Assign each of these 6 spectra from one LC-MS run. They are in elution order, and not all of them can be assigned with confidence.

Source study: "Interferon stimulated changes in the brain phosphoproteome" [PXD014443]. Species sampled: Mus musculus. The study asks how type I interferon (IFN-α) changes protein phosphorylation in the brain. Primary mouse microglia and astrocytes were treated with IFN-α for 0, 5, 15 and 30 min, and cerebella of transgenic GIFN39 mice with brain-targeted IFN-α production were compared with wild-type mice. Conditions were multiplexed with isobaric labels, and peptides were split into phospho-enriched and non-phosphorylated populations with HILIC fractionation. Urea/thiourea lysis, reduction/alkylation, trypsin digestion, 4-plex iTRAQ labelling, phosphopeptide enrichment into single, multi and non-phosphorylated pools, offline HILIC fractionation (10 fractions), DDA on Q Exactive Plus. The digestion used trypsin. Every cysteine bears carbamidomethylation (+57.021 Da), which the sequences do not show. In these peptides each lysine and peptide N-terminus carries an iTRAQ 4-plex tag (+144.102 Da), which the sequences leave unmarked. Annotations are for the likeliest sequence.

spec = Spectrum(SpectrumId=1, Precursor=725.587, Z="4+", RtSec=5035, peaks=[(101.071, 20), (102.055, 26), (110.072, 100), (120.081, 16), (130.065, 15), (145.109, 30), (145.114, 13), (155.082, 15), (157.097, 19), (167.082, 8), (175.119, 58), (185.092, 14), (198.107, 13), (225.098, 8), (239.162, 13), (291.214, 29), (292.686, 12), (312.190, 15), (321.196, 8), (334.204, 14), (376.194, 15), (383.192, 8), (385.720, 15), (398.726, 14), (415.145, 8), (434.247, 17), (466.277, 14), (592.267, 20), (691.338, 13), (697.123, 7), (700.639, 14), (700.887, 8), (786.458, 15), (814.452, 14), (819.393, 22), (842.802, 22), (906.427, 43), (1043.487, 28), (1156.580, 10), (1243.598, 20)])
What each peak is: 175.12: y1 +R | 376.19: y3 +SN | 592.27: y5 +SE | 691.34: y6 +V | 819.39: y7 +Q | 906.43: y8 +S | 1043.49: y9 +H | 1156.58: y10 +L | 1243.60: y11 +S | 292.69: b4-H3PO4++ | 383.19: b5-H2O++ | 814.45: b6-H3PO4 | 157.10: internal PS-CO | 167.08: internal PS-H2O | 185.09: internal PS | 225.10: internal HS | 415.15: internal PSDD | 101.07: imm. Q | 102.06: imm. E | 110.07: imm. H | 145.11: cleaved tag
What it could be:
1) RLST[Phospho]TEPSDDDTISLHSQVSESNR with an M+1 precursor: 45%
2) RLS[Phospho]TTEPSDDDTISLHSQVSESNR with an M+1 precursor: 35%
3) RLSTT[Phospho]EPSDDDTISLHSQVSESNR with an M+1 precursor: 5%
4) anything else: 15%
Too few site-determining ions to place the modification firmly.
Source protein: Leucine-rich repeat and calponin homology domain-containing protein 2 (Lrch2, Q3UMG5)

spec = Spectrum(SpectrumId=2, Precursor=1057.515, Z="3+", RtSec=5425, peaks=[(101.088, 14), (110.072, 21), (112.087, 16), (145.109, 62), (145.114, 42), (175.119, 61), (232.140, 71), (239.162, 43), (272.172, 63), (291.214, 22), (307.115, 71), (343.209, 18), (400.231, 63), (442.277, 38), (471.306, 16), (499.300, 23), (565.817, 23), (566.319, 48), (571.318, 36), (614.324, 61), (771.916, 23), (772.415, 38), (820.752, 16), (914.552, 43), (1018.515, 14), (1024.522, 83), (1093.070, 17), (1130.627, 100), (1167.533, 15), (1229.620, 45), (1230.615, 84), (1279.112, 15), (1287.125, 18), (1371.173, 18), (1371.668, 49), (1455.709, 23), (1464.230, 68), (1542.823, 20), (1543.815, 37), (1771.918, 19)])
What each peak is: 175.12: y1 +R | 272.17: y2 +P | 343.21: y3 +A | 442.28: y4 +V | 571.32: y5 +E | 914.55: y7 +AK | 1130.63: y9 +SE | 565.82: y9++ | 1542.82: y13 | 771.92: y13++ | 1771.92: y16 +AGT | 1093.07: y19++ +QRE | 1229.62: y22++ +SGE | 1287.13: y23++ +D | 232.14: b1 +S | 1371.17: y25-H3PO4++ | 400.23: b3-H3PO4 | 499.30: b4-H3PO4 | 614.32: b5-H3PO4 | 1371.67: b12-H3PO4 | 1024.52: p-H3PO4+++ | 112.09: imm. R-NH3 | 145.11: cleaved tag | 566.32: y9++ isotope | 772.42: y13++ isotope | 1543.82: y13 isotope
What it could be:
1) SVS[Phospho]VDSGEQREAGTPSLDSEAKEVAPR with an M+1 precursor: 95%
Matched intensity: 70%
Source protein: B-cell CLL/lymphoma 9-like protein (Bcl9l, Q67FY2)
Order not fixed by the main ion series: V2-V4, S6-E8, Q9-E11, A12-T14, P15-D18, S19-E20, A21-K22

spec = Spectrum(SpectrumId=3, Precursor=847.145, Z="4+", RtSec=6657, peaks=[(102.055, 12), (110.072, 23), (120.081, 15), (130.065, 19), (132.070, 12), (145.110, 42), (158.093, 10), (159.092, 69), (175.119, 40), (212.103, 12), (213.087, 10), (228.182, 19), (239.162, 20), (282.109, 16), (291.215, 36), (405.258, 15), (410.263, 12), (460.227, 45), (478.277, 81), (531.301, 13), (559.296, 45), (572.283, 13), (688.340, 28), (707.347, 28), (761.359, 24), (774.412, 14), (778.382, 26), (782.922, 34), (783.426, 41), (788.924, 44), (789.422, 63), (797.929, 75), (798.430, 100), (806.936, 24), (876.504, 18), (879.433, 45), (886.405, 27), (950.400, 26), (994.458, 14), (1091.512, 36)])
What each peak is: 175.12: y1 +R | 478.28: y4 +GFV | 707.35: y6 +ND | 778.38: y7 +A | 879.43: y8 +T | 994.46: y9 +D | 1091.51: y10 +P | 460.23: b3 +SNN | 559.30: b4 +V | 688.34: b5 +E | 950.40: b7 +M[Oxidation]D | 158.09: y1-NH3 | 761.36: y7-NH3 | 886.41: b7-CH4SO | 531.30: a4 | 212.10: internal PN | 213.09: internal PD | 410.26: internal KH | 102.06: imm. E | 110.07: imm. H | 120.08: imm. F | 159.09: imm. W | 145.11: cleaved tag
What it could be:
1) SNNVEM[Oxidation]DWVLKHTGPNS[Phospho]PDTANDGFVR with an M+1 precursor: 75%
2) SNNVEM[Oxidation]DWVLKHT[Phospho]GPNSPDTANDGFVR with an M+1 precursor: 15%
Too few site-determining ions to place the modification firmly.
Source protein: Heterogeneous nuclear ribonucleoprotein H (Hnrnph1, O35737)

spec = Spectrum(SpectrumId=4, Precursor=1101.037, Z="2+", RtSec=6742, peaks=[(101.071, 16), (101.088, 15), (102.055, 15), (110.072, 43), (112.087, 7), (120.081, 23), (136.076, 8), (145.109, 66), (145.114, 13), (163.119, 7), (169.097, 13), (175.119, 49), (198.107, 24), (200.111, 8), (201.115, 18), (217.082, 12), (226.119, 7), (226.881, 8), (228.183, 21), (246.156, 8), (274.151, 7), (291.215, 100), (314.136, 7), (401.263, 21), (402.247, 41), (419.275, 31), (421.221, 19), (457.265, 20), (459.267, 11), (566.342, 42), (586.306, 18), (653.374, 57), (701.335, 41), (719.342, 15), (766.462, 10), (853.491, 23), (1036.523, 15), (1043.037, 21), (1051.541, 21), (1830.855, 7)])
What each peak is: 291.22: y1 +K | 419.28: y2 +Q | 566.34: y3 +F | 653.37: y4 +S | 766.46: y5 +I | 853.49: y6 +S | 719.34: b5 | 401.26: y2-H2O | 402.25: y2-NH3 | 457.27: b3-H2O | 586.31: b4-H2O | 701.34: b5-H2O | 1051.54: p-H3PO4++ | 217.08: internal SE | 101.07: imm. Q | 102.06: imm. E | 112.09: imm. R-NH3 | 120.08: imm. F | 136.08: imm. Y | 145.11: cleaved tag
What it could be:
1) RSSEDLS[Phospho]NYASISFQK with an M+1 precursor: 50%
2) RSS[Phospho]EDLSNYASISFQK with an M+1 precursor: 20%
3) RS[Phospho]SEDLSNYASISFQK with an M+1 precursor: 15%
Too few site-determining ions to place the modification firmly.
Source protein: Insulin receptor substrate 1 (Irs1, P35569)

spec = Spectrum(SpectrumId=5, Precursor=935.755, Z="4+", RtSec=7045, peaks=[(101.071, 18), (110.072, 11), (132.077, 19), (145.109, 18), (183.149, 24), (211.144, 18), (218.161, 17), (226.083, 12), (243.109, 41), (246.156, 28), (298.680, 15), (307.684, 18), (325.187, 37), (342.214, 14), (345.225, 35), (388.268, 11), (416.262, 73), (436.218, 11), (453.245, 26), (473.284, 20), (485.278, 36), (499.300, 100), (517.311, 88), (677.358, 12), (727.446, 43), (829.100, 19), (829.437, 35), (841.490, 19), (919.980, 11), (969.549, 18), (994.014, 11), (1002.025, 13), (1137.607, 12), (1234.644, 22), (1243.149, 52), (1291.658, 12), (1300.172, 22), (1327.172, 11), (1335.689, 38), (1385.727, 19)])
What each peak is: 677.36: y4 | 1002.03: y16++ | 1137.61: y19++ +SAI | 1243.15: y21++ +PN | 829.10: y21+++ | 1300.17: y22++ +N | 1335.69: y23++ +A | 246.16: b1 +T | 345.23: b2 +V | 416.26: b3 +A | 517.31: b4 +T | 727.45: b6 +PL | 841.49: b7 +N | 969.55: b8 +Q | 919.98: y15-NH3++ | 1234.64: y21-NH3++ | 1291.66: y22-NH3++ | 1327.17: y23-NH3++ | 499.30: b4-H2O | 218.16: a1 | 388.27: a3 | 183.15: internal PL-CO | 211.14: internal PL | 243.11: internal NQ | 325.19: internal PLN | 453.25: internal PLNQ | 101.07: imm. Q | 145.11: cleaved tag | 829.44: y21+++ isotope
What it could be:
1) TVATPLNQVANPNSAIFGGARPREEVVQKEQE with an M+2 precursor: 85%
2) anything else: 15%
Matched intensity: 83%
Order not fixed by the main ion series: P5-L6, P12-N13, S14-I16, F17-Q28, K29-E32

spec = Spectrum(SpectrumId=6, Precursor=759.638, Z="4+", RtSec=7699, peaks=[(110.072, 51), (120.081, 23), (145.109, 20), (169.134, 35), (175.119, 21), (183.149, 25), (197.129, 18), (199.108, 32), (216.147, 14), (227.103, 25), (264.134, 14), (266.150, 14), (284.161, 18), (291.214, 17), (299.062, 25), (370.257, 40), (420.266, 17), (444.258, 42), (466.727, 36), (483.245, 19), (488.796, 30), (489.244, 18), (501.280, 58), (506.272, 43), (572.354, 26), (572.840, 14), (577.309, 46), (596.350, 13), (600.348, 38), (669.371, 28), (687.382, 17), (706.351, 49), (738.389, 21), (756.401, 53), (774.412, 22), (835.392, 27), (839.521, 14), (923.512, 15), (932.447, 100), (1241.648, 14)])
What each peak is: 175.12: y1 +R | 506.27: y4 +PFS | 577.31: y5 +A | 706.35: y6 +E | 835.39: y7 +E | 932.45: y8 +P | 466.73: y8++ | 1241.65: y11 +PVL | 216.15: b1 +A | 444.26: b3 +LN[Deamidated] | 501.28: b4 +G | 600.35: b5 +V | 489.24: y4-NH3 | 669.37: b6-H3PO4 | 756.40: b7-H3PO4 | 572.35: a5 | 169.13: internal PV-CO | 197.13: internal PV | 199.11: internal PE-CO | 227.10: internal PE | 266.15: internal SPV-H2O | 284.16: internal SPV | 370.26: internal PK | 120.08: imm. F | 145.11: cleaved tag
What it could be:
1) ALN[Deamidated]GVS[Phospho]SPVSSNPKSPVLPEEAPFSR: 90%
Matched intensity: 73%
Source protein: Protein phosphatase 1 regulatory subunit 12C (Ppp1r12c, Q3UMT1)
Order not fixed by the main ion series: L2-N3, S6-S15, P16-L18, P23-S25